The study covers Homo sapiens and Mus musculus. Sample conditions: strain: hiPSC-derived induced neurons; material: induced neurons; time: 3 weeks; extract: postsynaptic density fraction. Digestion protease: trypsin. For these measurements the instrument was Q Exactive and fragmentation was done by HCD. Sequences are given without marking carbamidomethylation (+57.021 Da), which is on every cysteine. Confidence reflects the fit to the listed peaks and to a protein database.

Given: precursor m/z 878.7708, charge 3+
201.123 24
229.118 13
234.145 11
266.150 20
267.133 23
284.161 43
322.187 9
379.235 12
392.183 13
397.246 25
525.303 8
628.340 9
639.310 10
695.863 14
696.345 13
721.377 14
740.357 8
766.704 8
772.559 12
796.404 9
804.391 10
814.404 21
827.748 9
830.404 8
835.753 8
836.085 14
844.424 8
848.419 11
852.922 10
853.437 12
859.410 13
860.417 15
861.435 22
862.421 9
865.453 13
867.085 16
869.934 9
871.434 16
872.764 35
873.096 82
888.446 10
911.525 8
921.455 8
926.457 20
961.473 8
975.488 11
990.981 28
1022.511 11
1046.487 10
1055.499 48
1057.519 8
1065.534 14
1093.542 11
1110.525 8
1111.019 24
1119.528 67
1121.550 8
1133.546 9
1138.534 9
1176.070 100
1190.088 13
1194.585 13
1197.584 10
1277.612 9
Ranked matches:
- (+26)-EKLQEEMLQREEAENTLQSFR | moderate
Annotation:
201.123 24 unknown
229.118 13 unknown
234.145 11 unknown
266.150 20 b(2)-18
267.133 23 b(2)-17
284.161 43 b(2)
322.187 9 y(2)
379.235 12 b(3)-18
392.183 13 unknown
397.246 25 b(3)
525.303 8 b(4)
628.340 9 unknown
639.310 10 unknown
695.863 14 unknown
696.345 13 unknown
721.377 14 unknown
740.357 8 y(12)^2
766.704 8 unknown
772.559 12 unknown
796.404 9 unknown
804.391 10 y(13)^2
814.404 21 unknown
827.748 9 unknown
830.404 8 unknown
835.753 8 unknown
836.085 14 unknown
844.424 8 unknown
848.419 11 unknown
852.922 10 unknown
853.437 12 unknown
859.410 13 unknown
860.417 15 unknown
861.435 22 unknown
862.421 9 unknown
865.453 13 y(7)
867.085 16 unknown
869.934 9 unknown
871.434 16 unknown
872.764 35 precursor-18^3
873.096 82 precursor-17^3
888.446 10 unknown
911.525 8 unknown
921.455 8 unknown
926.457 20 y(15)^2
961.473 8 unknown
975.488 11 unknown
990.981 28 y(16)^2
1022.511 11 unknown
1046.487 10 y(17)-18^2
1055.499 48 y(17)^2
1057.519 8 unknown
1065.534 14 y(9)
1093.542 11 unknown
1110.525 8 y(18)-18^2
1111.019 24 y(18)-17^2
1119.528 67 y(18)^2
1121.550 8 unknown
1133.546 9 unknown
1138.534 9 unknown
1176.070 100 y(19)^2
1190.088 13 unknown
1194.585 13 y(10)
1197.584 10 unknown
1277.612 9 unknown